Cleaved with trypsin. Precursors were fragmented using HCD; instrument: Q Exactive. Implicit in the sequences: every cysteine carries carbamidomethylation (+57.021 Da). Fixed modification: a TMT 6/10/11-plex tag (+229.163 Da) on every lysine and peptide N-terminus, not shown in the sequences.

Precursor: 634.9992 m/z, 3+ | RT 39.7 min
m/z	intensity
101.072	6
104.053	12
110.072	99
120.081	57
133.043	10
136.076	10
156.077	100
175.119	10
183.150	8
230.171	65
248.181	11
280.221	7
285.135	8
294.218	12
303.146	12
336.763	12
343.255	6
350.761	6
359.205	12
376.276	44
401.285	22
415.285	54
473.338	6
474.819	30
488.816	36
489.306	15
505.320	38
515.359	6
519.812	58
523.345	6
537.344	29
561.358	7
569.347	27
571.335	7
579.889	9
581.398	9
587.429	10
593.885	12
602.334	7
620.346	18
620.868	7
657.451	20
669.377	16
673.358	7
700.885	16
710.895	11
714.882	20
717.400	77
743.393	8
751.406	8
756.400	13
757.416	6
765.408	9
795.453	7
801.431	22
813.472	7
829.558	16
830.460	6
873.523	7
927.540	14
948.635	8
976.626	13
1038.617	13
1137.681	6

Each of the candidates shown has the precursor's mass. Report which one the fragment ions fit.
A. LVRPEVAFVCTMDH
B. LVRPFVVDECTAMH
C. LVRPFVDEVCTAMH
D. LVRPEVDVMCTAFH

D, namely LVRPEVDVMCTAFH. Matching b and y ions: 2 for A, 2 for B, 2 for C and 9 for D.

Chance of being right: 99%
What each peak is: [(156.077, "y1"), (110.072, "imm(H)"), (230.171, "tag ion"), (519.812, "b7^2+"), (120.081, "imm(F)"), (569.347, "b8^2+"), (714.882, "b10^2+"), (1038.617, "b7"), (756.400, "b11-18^2+"), (303.146, "y2"), (104.053, "imm(M)"), (133.043, "imm(C(cam))"), (581.398, "b3-17"), (765.408, "b11^2+"), (285.135, "y2-18"), (343.255, "b1"), (1137.681, "b8")]